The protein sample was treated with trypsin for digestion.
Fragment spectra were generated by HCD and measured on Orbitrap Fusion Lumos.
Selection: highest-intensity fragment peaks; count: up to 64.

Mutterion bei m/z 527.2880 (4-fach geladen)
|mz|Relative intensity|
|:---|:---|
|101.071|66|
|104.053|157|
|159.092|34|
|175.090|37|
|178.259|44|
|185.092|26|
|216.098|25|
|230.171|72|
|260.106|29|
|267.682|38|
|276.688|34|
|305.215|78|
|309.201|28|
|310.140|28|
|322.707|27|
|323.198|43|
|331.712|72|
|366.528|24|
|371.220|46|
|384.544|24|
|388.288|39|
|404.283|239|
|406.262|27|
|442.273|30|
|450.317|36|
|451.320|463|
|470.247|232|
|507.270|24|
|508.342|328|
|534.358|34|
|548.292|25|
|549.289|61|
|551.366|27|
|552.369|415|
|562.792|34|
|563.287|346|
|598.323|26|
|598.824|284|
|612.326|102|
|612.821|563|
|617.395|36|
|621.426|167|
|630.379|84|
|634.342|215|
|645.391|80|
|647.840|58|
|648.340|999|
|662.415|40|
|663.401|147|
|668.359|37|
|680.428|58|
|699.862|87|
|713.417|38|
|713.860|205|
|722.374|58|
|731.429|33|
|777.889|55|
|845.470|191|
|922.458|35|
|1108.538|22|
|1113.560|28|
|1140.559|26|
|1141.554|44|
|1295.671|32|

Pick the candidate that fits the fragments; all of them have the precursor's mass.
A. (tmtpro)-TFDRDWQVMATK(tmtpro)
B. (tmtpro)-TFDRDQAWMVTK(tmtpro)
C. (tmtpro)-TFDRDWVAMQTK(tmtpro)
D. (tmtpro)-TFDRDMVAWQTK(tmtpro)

(C)
The matched b and y ions number 8 for A, 7 for B, 13 for C and 9 for D.

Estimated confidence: 0.99
Explained peaks: immonium Q (101.071), immonium M (104.053), immonium W (159.092), internal MQ (260.106), y2-H2O++ (267.682), y2++ (276.688), cleaved tag (305.215), y3-H2O++ (331.712), b1 (406.262), y1 (451.320), b5++ (470.247), y2-H2O (534.358), y2 (552.369), b6++ (563.287), b7++ (612.821), b8++ (648.340), y3-H2O (662.415), y3-NH3 (663.401), b3 (668.359), y3 (680.428), b9++ (713.860), b10++ (777.889), b5-NH3 (922.458), b6-NH3 (1108.538), b8 (1295.671)